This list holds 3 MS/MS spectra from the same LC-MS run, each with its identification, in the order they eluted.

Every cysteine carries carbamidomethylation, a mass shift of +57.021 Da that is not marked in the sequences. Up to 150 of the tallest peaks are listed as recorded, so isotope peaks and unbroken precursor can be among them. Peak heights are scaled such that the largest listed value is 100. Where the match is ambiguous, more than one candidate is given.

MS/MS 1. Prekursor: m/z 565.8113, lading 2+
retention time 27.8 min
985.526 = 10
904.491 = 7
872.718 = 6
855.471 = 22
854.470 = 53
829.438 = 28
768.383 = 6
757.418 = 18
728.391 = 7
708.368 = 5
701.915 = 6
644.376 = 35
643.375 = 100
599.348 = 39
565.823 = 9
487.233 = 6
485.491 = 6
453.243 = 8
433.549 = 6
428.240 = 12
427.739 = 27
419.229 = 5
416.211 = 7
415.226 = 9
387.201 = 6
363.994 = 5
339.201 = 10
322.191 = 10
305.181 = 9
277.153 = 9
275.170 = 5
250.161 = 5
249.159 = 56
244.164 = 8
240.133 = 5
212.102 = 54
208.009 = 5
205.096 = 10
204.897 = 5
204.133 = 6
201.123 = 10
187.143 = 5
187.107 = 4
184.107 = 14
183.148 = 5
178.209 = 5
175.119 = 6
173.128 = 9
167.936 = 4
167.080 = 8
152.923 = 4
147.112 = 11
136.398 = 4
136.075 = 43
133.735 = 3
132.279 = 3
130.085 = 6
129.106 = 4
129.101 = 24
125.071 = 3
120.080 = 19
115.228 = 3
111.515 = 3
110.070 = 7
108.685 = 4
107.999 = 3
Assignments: {"147.112": "y1", "204.133": "y2", "305.181": "y3", "643.375": "y6", "322.191": "y6++", "757.418": "y7", "854.470": "y8", "427.739": "y8++", "277.153": "b2", "129.101": "y1-H2O", "130.085": "y1-NH3", "187.107": "y2-NH3", "415.226": "y4-H2O", "416.211": "y4-NH3", "419.229": "y8-NH3++", "249.159": "a2", "184.107": "int. PN-CO", "212.102": "int. PN", "339.201": "int. PIQ", "453.243": "int. NPIQ", "136.075": "imm. Y", "250.161": "a2 iso1", "428.240": "y8++ iso1", "644.376": "y6 iso1", "855.471": "y8 iso1"}
First choice: LYPNPIQTGK (confidence 0.99)
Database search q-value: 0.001
Protein: PKD domain containing protein (Fjoh_4051, A5FCL5)
Order not fixed by the main ion series: L1-Y2, P5-Q7

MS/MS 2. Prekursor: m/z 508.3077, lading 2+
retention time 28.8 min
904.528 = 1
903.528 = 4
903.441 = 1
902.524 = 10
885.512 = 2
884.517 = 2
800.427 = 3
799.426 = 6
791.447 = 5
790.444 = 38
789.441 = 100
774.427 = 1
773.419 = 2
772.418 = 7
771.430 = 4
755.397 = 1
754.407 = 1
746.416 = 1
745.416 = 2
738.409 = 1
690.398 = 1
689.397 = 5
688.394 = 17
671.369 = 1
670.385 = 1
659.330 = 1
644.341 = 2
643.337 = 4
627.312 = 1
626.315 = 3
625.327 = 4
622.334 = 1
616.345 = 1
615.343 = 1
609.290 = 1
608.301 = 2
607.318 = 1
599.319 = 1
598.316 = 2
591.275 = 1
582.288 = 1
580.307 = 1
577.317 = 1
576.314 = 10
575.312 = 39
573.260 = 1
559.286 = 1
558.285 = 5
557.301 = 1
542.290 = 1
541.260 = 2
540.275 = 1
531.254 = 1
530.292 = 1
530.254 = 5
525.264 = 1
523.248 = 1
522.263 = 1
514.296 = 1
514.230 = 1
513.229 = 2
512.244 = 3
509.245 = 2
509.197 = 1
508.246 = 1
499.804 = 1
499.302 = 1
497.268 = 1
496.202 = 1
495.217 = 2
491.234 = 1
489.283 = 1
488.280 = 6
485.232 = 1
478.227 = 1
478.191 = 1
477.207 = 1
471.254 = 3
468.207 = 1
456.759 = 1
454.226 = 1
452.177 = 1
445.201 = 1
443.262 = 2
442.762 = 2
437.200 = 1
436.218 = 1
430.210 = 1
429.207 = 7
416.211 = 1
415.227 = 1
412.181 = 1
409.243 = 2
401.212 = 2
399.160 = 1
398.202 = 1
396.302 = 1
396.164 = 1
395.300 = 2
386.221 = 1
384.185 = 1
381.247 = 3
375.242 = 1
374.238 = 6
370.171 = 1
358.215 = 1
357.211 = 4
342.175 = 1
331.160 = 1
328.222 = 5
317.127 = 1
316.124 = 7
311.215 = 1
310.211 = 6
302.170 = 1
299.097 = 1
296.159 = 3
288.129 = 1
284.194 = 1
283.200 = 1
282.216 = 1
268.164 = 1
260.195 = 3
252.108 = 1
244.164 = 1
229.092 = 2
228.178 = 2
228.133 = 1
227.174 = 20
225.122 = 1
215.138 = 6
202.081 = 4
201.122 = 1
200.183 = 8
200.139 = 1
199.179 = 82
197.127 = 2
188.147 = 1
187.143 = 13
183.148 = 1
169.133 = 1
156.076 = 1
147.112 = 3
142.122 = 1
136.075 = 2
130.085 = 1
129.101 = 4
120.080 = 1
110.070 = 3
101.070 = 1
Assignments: {"147.112": "y1", "260.195": "y2", "374.238": "y3", "488.280": "y4", "575.312": "y5", "688.394": "y6", "789.441": "y7", "902.524": "y8", "227.174": "b2", "328.222": "b3", "129.101": "y1-H2O", "130.085": "y1-NH3", "357.211": "y3-NH3", "471.254": "y4-NH3", "557.301": "y5-H2O", "558.285": "y5-NH3", "670.385": "y6-H2O", "671.369": "y6-NH3", "771.430": "y7-H2O", "772.418": "y7-NH3", "386.221": "y7-H2O++", "884.517": "y8-H2O", "442.762": "y8-H2O++", "310.211": "b3-H2O", "738.409": "b7-H2O", "199.179": "a2", "499.302": "precursor-H2O++", "187.143": "int. IT-CO", "197.127": "int. IT-H2O", "200.139": "int. NL-CO", "201.122": "int. IS", "202.081": "int. SN", "215.138": "int. IT", "228.133": "int. NL", "229.092": "int. NN", "302.170": "int. TIS", "316.124": "int. SNN", "342.175": "int. NNL", "416.211": "int. TISN", "429.207": "int. ISNN", "188.147": "int. IT-CO iso1", "200.183": "a2 iso1", "228.178": "b2 iso1", "311.215": "b3-H2O iso1", "317.127": "int. SNN iso1", "358.215": "y3-NH3 iso1", "375.242": "y3 iso1", "430.210": "int. ISNN iso1", "443.262": "y8-H2O++ iso1", "489.283": "y4 iso1", "499.804": "precursor-H2O++ iso1", "559.286": "y5-NH3 iso1", "576.314": "y5 iso1", "577.317": "y5 iso2", "689.397": "y6 iso1", "690.398": "y6 iso2", "773.419": "y7-NH3 iso1", "774.427": "y7-NH3 iso2", "790.444": "y7 iso1", "791.447": "y7 iso2", "903.528": "y8 iso1", "904.528": "y8 iso2"}
First choice: IITISNNLK (confidence 0.99)
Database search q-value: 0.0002
Protein: DUF4861 domain-containing protein (Fjoh_4187, A5FC67)
Order not fixed by the main ion series: none

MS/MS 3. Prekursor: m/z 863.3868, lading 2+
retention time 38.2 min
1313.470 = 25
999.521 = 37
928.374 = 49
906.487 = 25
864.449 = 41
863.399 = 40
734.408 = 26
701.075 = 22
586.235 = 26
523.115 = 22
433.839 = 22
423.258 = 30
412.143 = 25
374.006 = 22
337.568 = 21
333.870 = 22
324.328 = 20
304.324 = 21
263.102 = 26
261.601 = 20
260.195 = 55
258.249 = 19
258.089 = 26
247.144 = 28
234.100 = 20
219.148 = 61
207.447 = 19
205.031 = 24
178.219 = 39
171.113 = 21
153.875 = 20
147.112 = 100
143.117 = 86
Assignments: {"147.112": "y1", "260.195": "y2", "423.258": "y3", "171.113": "b2", "928.374": "b8", "734.408": "y6-CH4SO", "999.521": "y8-CH4SO", "586.235": "b10-NH3++", "143.117": "a2"}
First choice: GLFDDDHQLM[Oxidation]DYLK (confidence 0.90)
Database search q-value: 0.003
Protein: Trigger factor, N-terminal domain protein (Fjoh_1701, A5FJ86)
Order not fixed by the main ion series: G1-L2, F3-Q8, L9-D11

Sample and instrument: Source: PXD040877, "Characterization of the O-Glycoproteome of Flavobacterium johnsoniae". The origin of the sample is Flavobacterium johnsoniae UW101. Experimental condition: strain: UW101; material: soluble fraction; extract: SDS-PAGE gel bands, trypsin digest. The digesting enzyme was trypsin. Acquired on Orbitrap Fusion Lumos.